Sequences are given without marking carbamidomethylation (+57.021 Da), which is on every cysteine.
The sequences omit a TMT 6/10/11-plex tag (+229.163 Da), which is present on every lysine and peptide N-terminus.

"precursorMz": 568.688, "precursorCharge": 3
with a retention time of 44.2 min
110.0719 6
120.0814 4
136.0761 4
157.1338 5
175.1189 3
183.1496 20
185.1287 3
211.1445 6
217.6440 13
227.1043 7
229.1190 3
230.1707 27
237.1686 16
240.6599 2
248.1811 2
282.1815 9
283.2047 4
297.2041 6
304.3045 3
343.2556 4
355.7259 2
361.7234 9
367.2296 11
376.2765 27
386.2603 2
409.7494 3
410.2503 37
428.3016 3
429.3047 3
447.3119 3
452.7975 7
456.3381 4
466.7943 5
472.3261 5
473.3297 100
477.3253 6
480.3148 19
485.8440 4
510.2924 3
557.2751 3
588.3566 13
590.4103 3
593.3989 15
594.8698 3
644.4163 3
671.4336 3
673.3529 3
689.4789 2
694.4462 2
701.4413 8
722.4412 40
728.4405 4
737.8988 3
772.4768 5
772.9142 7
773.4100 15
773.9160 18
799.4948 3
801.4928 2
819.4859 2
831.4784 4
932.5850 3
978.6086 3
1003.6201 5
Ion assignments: y1 +K (376.2765), y2 +P (473.3297), y2 2+ (237.1686), y3 +D (588.3566), y4 +L (701.4413), y5 +A (772.4768), b1 +H (367.2296), b2 +L (480.3148), b2 2+ (240.6599), b3 +L (593.3989), b3 2+ (297.2041), b4 +E (722.4412), b4 2+ (361.7234), b5 2+ +P (410.2503), b6 +I (932.5850), b6 2+ (466.7943), b7 +A (1003.6201), a4 (694.4462), internal-IA-CO (157.1338), internal-PI-CO (183.1496), internal-IA (185.1287), internal-PI (211.1445), internal-EP (227.1043), internal-LD (229.1190), internal-PIA (282.1815), internal-PIALD (510.2924), imm. H (110.0719), intact tag (230.1707)
Best candidate: HLLEPIALDPK - 99%
Calculated mass: 1703.0387 Da
Share of listed intensity explained: 72%
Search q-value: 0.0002
Neutral mass: 1703.042 Da

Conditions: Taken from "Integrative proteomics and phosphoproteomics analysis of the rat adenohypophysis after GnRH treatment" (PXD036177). Derived from Rattus norvegicus. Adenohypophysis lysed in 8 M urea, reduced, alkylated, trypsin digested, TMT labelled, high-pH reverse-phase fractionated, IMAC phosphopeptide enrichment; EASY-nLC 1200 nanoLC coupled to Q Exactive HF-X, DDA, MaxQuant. Sample conditions: material: adenohypophysis; multiplexed conditions: negative control and GnRH (gonadorelin) treated. The sample was digested using trypsin. The peptide ions were fragmented by HCD.